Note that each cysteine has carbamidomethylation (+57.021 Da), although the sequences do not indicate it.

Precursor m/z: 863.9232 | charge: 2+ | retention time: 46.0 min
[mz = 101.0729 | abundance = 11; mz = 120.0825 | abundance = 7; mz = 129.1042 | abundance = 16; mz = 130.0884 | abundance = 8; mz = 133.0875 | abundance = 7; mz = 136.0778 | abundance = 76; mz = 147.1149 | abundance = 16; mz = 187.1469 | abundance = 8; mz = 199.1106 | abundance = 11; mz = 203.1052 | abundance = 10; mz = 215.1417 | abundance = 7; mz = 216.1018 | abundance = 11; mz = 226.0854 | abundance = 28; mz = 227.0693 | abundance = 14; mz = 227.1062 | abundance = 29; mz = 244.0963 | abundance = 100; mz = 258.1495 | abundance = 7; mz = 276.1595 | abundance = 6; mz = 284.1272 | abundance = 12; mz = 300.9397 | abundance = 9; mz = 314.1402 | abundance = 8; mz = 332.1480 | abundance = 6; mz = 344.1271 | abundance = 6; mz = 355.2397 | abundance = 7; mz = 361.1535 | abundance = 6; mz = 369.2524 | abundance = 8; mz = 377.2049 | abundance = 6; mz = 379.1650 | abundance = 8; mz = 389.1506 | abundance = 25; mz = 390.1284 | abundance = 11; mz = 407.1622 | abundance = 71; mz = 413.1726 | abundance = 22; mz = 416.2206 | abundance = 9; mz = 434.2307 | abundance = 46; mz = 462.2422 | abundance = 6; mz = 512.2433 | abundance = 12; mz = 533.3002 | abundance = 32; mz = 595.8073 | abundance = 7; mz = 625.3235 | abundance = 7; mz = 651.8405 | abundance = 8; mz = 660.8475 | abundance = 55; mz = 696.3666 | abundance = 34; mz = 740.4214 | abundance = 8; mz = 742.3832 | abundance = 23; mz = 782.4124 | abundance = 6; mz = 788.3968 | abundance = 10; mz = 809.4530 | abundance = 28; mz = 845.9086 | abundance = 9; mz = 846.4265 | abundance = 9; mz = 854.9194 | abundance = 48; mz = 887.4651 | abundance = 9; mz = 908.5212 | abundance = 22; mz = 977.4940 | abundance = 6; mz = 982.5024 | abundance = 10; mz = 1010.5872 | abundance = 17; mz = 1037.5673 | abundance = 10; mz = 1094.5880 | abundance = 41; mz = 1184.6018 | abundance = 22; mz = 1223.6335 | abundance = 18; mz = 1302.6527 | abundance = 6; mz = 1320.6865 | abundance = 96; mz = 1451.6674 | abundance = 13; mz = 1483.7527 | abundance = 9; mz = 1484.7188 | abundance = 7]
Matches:
* QDYPEGEVLYVGTEK (99%)
Chemical formula: C77H115N17O28 | Calculated mass: 1725.8097 Da | Precursor mass error: +12.8 ppm | Matched intensity: 80% | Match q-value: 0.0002 | Species: Brochothrix thermosphacta | Residues whose order the peaks leave open: Q1-D2
Labelled peaks: 147.1149 [y1]; 276.1595 [y2]; 377.2049 [y3]; 434.2307 [y4]; 533.3002 [y5]; 696.3666 [y6]; 809.4530 [y7]; 908.5212 [y8]; 1037.5673 [y9]; 1094.5880 [y10]; 1223.6335 [y11]; 1320.6865 [y12]; 660.8475 [y12(2+)]; 1483.7527 [y13]; 742.3832 [y13(2+)]; 244.0963 [b2]; 407.1622 [b3]; 129.1042 [y1-H2O]; 130.0884 [y1-NH3]; 258.1495 [y2-H2O]; 416.2206 [y4-H2O]; 651.8405 [y12-H2O(2+)]; 226.0854 [b2-H2O]; 227.0693 [b2-NH3]; 389.1506 [b3-H2O]; 101.0729 [a1]; 216.1018 [a2]; 379.1650 [a3]; 854.9194 [prec-H2O(2+)]; 199.1106 [int. PE-CO]; 227.1062 [int. PE]; 284.1272 [int. PEG]; 413.1726 [int. PEGE]; 512.2433 [int. PEGEV]; 625.3235 [int. PEGEVL]; 136.0778 [imm. Y]

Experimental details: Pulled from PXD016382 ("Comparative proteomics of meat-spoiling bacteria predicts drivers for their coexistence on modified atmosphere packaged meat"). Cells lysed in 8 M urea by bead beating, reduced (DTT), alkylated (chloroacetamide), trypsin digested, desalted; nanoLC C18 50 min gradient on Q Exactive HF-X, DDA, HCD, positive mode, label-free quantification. Sample conditions: material: bacterial cells; medium: meat simulation medium; time: exponential growth phase. The proteins were cleaved with trypsin. Peptides were fragmented with HCD and the spectra were recorded on Q Exactive HF-X.